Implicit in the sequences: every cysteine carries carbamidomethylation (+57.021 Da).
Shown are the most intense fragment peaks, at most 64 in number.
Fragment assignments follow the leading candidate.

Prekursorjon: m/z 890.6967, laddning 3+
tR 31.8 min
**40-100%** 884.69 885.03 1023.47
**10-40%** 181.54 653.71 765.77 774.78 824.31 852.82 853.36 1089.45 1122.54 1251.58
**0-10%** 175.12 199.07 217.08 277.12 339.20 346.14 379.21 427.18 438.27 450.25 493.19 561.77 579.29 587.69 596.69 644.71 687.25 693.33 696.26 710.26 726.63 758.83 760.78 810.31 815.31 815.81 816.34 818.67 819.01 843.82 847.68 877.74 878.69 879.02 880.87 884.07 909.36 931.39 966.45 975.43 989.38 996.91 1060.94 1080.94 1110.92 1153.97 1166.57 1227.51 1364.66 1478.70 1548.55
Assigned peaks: 175.12 (y1+ +R), 379.21 (y3+ +GF), 450.25 (y4+ +A), 579.29 (y5+ +E), 693.33 (y6+ +N), 853.36 (y7+ +C), 427.18 (y7++), 966.45 (y8+ +I), 1023.47 (y9+ +G), 1122.54 (y10+ +V), 561.77 (y10++), 1251.58 (y11+ +E), 1364.66 (y12+ +I), 1478.70 (y13+ +N), 880.87 (y15++ +E(ca)D), 931.39 (y16++ +T), 996.91 (y17++ +M), 1060.94 (y18++ +Q), 1089.45 (y19++ +G), 1153.97 (y20++ +E), 1227.51 (y21++ +F), 818.67 (y21+++), 847.68 (y22+++ +S), 217.08 (b2+ +ES), 493.19 (b4+ +FE), 1548.55 (b13+), 1080.94 (y19-NH3++), 199.07 (b2-H2O+), 346.14 (b3-H2O+), 884.69 (precursor-H2O+++), 885.03 (precursor-NH3+++), 277.12 (FE internal), 819.01 (y21+++ iso1)
Proposed sequence: ESFEGQMTEDNIEVGICNEAGFR, carrying a calcium ion in place of two protons (+37.947 Da) at an undetermined site, probability 90%

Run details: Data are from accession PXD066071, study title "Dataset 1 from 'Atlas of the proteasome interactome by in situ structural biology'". The sample is from Homo sapiens. The sample: treatment: in situ SDA crosslinking with UV; fraction: SEC fraction 6. The protease here was trypsin. Note that the instrument was Orbitrap Eclipse.